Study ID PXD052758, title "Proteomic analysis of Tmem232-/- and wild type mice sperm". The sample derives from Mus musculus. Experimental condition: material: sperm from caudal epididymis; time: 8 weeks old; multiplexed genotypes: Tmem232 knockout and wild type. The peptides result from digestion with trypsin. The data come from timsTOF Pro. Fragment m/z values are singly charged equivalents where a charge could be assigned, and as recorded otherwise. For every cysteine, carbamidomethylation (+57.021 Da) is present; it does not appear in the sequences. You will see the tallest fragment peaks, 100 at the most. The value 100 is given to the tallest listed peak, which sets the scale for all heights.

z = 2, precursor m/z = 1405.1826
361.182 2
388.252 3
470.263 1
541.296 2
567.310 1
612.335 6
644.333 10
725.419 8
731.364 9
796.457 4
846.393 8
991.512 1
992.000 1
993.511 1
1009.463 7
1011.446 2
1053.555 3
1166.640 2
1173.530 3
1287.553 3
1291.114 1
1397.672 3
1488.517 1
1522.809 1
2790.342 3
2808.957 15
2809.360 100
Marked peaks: y3 at 361.182; y6 at 644.333; y7 at 731.364; y8 at 846.393; y9 at 1009.463; y11 at 1287.553; y23++ at 1291.114; b4 at 470.263; b5 at 541.296; b6 at 612.335; b7 at 725.419; b8 at 796.457; b10 at 1053.555; b11 at 1166.640; b14 at 1522.809; precursor at 2809.360
Top candidate: VEQIAAIAQELNELDYYDSPSVN(+0.98)AR [85%]; or VEQIAAIAQELNELDYYDSPSVNAR(+0.98) [10%]
Modified residues: deamidation on N23; Molecular formula: C122H189N31O45; Calculated mass: 2808.3454 Da; Mass error: +1.9 ppm; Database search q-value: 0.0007; Protein's organism: Mus musculus; Neutral mass: 2808.351 Da; Order not shown by the fragments: V1-E2, Q3-I4, Q9-E10, N12-L14, D15-Y16, P20-V22, N23-R25